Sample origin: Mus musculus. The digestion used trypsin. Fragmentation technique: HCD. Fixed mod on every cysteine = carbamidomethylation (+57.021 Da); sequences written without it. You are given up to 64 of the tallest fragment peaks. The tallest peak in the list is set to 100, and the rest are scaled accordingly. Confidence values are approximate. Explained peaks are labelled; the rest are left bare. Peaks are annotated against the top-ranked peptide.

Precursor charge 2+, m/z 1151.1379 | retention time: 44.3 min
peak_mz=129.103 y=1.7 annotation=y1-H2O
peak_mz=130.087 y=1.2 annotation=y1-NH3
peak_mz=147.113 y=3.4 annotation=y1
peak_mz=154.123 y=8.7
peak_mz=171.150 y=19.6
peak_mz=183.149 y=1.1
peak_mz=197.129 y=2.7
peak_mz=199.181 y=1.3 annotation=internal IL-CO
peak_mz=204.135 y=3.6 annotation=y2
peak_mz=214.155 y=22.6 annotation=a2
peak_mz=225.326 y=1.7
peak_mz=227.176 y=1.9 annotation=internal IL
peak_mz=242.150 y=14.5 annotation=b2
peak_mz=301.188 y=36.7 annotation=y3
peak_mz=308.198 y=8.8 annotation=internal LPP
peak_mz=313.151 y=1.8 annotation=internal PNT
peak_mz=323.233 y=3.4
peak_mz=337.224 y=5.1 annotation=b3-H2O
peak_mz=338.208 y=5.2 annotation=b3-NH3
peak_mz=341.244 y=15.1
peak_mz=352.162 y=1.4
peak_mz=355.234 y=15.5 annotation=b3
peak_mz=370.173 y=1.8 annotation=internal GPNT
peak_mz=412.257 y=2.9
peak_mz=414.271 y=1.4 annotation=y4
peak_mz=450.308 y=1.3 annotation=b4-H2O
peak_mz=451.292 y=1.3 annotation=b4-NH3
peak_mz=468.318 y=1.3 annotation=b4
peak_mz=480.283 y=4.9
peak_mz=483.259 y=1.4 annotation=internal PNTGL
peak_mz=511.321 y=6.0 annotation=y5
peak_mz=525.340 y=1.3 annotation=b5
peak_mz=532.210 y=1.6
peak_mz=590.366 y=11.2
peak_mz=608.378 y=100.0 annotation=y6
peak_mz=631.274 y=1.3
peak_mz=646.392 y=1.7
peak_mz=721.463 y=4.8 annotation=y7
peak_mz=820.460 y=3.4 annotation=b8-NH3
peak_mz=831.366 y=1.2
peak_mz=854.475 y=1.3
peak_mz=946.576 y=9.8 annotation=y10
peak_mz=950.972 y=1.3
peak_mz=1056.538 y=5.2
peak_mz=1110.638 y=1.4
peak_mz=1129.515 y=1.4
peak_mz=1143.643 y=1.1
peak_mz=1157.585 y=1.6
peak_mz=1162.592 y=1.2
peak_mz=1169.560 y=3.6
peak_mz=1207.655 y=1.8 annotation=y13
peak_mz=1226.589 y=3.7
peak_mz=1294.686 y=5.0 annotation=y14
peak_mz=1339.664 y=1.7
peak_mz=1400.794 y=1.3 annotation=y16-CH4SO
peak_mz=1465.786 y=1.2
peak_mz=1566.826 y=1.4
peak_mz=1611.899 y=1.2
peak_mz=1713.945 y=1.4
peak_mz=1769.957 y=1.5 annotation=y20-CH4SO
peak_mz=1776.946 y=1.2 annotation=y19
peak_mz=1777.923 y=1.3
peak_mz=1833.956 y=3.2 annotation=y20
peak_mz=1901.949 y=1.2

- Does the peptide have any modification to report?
  Yes, modified as follows: oxidation on M14.

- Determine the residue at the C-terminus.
  The residue is lysine (K).

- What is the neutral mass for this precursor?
  Computed: 2300.261 Da. Method: (m/z − 1.00728) × 2.

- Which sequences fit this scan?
  QILLGPNTGLSGGM[+15.9949]PGALPPLPGK
Confidence: near certain
Close rivals: none close